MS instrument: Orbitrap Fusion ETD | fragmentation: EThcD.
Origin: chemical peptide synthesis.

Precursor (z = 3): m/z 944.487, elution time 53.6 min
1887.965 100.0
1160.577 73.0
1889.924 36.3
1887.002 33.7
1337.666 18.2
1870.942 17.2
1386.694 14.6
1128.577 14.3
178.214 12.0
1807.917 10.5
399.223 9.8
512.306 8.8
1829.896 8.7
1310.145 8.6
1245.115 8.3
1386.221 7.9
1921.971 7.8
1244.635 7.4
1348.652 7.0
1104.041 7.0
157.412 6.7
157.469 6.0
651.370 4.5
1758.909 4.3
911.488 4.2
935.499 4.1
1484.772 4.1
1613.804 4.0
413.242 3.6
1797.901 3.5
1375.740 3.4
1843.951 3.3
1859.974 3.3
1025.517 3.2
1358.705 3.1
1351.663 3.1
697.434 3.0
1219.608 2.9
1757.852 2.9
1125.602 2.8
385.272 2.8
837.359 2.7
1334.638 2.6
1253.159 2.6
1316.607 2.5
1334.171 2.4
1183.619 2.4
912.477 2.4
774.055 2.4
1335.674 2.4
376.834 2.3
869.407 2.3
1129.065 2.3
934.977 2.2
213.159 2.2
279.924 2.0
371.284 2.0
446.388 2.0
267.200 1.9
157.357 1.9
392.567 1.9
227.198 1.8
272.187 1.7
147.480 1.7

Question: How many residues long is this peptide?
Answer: A total of 25 residues.

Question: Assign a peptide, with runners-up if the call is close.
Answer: LVDAIPALADELVM[Oxidation]EHGNLM[Oxidation]EHLLR 0.99

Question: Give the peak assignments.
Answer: 1160.58: y20^2, 1310.15: y23^2, 272.19: z2, 385.27: z3, 651.37: z5, 911.49: z7, 1025.52: z8, 1219.61: z10, 1348.65: z11, 1104.04: z19^2, 1244.64: z22^2, 1351.66: z24^2, 213.16: b2, 399.22: b4, 512.31: b5, 697.43: c7, 1125.60: c11, 1807.92: c17, 1921.97: c18, 1337.67: c24^2, 1128.58: y20-CH4SO^2

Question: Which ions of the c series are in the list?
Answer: c7, c11, c17, c18 and c24.

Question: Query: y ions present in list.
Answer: y20 and y23.